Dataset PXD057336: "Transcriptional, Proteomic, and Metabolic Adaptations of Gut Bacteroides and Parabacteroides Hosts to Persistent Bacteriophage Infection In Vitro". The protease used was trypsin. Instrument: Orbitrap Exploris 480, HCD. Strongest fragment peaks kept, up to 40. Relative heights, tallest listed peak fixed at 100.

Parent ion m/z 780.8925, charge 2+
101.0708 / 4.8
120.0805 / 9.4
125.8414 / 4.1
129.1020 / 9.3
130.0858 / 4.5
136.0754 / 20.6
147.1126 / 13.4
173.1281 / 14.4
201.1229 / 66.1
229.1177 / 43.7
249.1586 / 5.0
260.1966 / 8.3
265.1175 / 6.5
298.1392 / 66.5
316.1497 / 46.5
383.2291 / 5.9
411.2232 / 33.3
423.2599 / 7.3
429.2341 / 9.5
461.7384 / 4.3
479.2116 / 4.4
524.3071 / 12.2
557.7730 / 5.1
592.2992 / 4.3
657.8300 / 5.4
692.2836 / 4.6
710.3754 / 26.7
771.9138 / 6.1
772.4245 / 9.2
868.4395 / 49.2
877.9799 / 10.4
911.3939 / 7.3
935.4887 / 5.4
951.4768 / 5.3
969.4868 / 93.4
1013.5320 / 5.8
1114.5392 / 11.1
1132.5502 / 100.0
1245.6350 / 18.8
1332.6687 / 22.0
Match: DLSLYTSAGETYLK 0.99
Mods: none | Calculated monoisotopic mass: 1559.7719 Da | Intensity explained: 87% | Bonds covered: 10 of 13 | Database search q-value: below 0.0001 | Precursor neutral mass: 1559.770 Da | Residues the ladder does not order: D1-L2, S7-A8, G9-E10
Ion assignments:
mz,ion
129.10,y1-H2O
130.09,y1-NH3
136.08,imm. Y
147.11,y1
201.12,a2
229.12,b2
260.20,y2
265.12,int(YT)
298.14,b3-H2O
316.15,b3
411.22,b4-H2O
423.26,y3
429.23,b4
524.31,y4
557.77,y10-H2O²⁺
592.30,b5
657.83,y12-H2O²⁺
710.38,y6
868.44,y8
951.48,y9-H2O
969.49,y9
1114.54,y10-H2O
1132.55,y10
1245.64,y11
1332.67,y12